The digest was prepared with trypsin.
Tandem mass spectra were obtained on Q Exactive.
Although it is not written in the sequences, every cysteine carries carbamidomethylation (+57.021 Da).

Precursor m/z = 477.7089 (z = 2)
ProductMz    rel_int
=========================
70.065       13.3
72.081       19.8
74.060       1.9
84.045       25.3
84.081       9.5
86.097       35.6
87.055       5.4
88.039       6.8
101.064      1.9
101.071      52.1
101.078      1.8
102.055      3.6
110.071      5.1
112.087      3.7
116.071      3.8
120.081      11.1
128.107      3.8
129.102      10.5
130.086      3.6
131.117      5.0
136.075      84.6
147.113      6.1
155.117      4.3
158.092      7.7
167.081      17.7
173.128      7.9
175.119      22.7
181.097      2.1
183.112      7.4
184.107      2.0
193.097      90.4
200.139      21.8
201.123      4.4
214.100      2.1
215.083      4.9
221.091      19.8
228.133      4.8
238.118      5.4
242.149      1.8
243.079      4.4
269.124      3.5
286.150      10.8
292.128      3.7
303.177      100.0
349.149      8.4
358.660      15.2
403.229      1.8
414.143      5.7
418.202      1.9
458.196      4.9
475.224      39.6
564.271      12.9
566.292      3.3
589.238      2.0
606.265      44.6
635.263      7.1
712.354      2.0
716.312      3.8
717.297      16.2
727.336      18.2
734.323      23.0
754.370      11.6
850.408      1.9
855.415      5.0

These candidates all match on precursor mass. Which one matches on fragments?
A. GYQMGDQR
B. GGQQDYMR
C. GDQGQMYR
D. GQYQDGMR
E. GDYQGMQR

Candidate A. How many b and y ions match? 9 for A, 1 for B, 1 for C, 3 for D and 2 for E.

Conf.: confident, 99%
What each peak is: imm Q-NH3 at 84.045; imm D at 88.039; imm Q at 101.071; imm R-NH3 at 112.087; imm Y at 136.075; y1-NH3 at 158.092; y1 at 175.119; a2 at 193.097; b2 at 221.091; y4^2+ at 238.118; y2-NH3 at 286.150; internal-YQ at 292.128; y2 at 303.177; b3 at 349.149; y6-H2O^2+ at 358.660; y3 at 418.202; y4-NH3 at 458.196; y4 at 475.224; y5-NH3 at 589.238; y5 at 606.265; y6-H2O at 716.312; y6-NH3 at 717.297; y6 at 734.323